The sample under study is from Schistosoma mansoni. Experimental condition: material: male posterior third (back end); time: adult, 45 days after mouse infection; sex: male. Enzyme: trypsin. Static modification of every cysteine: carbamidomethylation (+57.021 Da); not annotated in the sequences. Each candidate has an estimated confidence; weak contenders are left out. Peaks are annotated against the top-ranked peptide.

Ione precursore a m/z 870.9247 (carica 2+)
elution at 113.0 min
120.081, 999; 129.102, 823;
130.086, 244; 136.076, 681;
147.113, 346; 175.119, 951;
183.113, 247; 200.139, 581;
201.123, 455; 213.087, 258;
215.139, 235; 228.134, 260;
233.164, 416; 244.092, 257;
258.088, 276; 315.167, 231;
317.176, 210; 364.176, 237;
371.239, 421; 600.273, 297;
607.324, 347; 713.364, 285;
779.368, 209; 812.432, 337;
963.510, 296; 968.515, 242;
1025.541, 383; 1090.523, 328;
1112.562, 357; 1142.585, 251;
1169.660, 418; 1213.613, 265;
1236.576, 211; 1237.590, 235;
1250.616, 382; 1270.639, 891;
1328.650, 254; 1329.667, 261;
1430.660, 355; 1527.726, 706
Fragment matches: 175.12 [y1] | 600.27 [y4] | 713.36 [y5] | 812.43 [y6] | 968.52 [y8] | 1025.54 [y9] | 1112.56 [y10] | 1213.61 [y11] | 607.32 [y11++] | 1270.64 [y12] | 1430.66 [y13] | 1527.73 [y14] | 258.09 [int. PC] | 120.08 [imm F] | 136.08 [imm Y]
Putative peptide: NVPCGTSGGVVIYFDR
Probability: 0.99
Not ruled out: nothing close
Error: +2.7 ppm; Intensity explained: 48%; Bonds covered: 11 of 15; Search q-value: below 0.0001; Order taken from the database: N1-V2, G9-V10, Y13-D15